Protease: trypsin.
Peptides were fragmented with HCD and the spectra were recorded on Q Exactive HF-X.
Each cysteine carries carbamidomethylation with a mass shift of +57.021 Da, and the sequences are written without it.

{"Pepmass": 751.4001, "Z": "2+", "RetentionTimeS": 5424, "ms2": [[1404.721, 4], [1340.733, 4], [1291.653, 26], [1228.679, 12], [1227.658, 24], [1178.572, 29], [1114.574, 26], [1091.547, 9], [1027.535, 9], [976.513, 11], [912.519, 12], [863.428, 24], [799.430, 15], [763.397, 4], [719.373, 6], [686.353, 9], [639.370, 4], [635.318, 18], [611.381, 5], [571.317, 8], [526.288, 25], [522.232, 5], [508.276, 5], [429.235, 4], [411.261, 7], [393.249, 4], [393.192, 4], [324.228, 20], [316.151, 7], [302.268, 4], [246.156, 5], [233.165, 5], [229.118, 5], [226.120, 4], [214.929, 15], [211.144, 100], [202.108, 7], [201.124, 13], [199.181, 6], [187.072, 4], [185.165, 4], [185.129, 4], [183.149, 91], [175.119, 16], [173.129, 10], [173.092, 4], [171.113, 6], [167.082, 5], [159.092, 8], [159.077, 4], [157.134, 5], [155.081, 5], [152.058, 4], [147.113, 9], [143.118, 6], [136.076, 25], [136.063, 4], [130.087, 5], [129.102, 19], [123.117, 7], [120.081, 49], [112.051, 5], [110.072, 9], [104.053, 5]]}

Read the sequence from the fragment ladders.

For precursor m/z 751.4001 and charge 2+: neutral mass 1500.786 Da.

y series, C-terminal residue first, counted from water plus a proton (19.018):
y1 175.119: +156.101 = R
y2 246.156: +71.037 = A
y3 393.192: +147.036 = M(+15.99)
y4 522.232: +129.040 = E
y5 635.318: +113.086 = L/I
y7 863.428: +228.110 = a gap (could be D + L/I, or E + V, or M + P, in either order)
y8 976.513: +113.085 = L/I
y9 1091.547: +115.034 = D
y10 1178.572: +87.025 = S
y11 1291.653: +113.081 = L/I
Last y ion to MH+: 210.14 = a gap (could be L/I + P, in either order)

b-ion ladder, read starting at the N-terminus, from a single proton (1.007):
b2 211.144: +210.137 = a gap (could be L/I + P, in either order)
b3 324.228: +113.084 = L/I
b4 411.261: +87.033 = S
b5 526.288: +115.027 = D
b6 639.370: +113.082 = L/I

Putting the steps together: [gap 210.137]LSDL[gap 228.110]LEM(+15.99)AR. This is not a full sequence. Mass does not tell L from I, so L stands for either.

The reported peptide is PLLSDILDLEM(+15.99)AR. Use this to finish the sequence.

- PL: calculated 210.137, observed 210.137
- LD: calculated 228.111, observed 228.110
Total: 1500.786 Da calculated, 1500.786 Da from the precursor.

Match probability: 99%
Annotated peaks:
175.119 y1 +R
246.156 y2 +A
393.192 y3 +M(+15.99)
522.232 y4 +E
635.318 y5 +L
863.428 y7 +LD
976.513 y8 +I
1091.547 y9 +D
1178.572 y10 +S
1291.653 y11 +L
211.144 b2 +PL
324.228 b3 +L
411.261 b4 +S
526.288 b5 +D
639.370 b6 +I
571.317 y5-CH4SO
799.430 y7-CH4SO
912.519 y8-CH4SO
1114.574 y10-CH4SO
1227.658 y11-CH4SO
1340.733 y12-CH4SO
393.249 b4-H2O
508.276 b5-H2O
183.149 a2
173.129 internal LS-CO
201.124 internal LS
229.118 internal DI
316.151 internal LSD
429.235 internal LLSD
104.053 imm(M)